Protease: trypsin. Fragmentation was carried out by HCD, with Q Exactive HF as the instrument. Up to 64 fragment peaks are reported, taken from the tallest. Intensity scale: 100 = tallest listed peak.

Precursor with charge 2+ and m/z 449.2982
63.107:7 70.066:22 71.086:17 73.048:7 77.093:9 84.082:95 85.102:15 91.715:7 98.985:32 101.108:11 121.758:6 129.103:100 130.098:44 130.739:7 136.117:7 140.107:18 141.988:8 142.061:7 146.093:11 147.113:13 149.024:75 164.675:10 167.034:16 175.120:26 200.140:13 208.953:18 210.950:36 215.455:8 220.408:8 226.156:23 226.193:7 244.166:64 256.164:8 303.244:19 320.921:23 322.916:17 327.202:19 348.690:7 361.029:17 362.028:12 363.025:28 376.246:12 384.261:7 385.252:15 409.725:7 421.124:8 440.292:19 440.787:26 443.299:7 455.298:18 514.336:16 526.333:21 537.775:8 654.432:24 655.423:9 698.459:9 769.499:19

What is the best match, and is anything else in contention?
1. KAK(+56.03)AAKPK, 0.90

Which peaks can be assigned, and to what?
70.066 -> immonium P; 84.082 -> immonium K-NH3; 101.108 -> a1+; 129.103 -> y1-H2O+; 147.113 -> y1+; 200.140 -> b2+; 226.156 -> y2-H2O+; 244.166 -> y2+; 327.202 -> internal AK(+56.03)A; 376.246 -> b7++; 384.261 -> b3+; 385.252 -> y7++; 440.292 -> precursor-H2O++; 440.787 -> precursor-NH3++; 443.299 -> y4+; 455.298 -> b4+; 514.336 -> y5+; 526.333 -> b5+; 654.432 -> b6+; 698.459 -> y6+; 769.499 -> y7+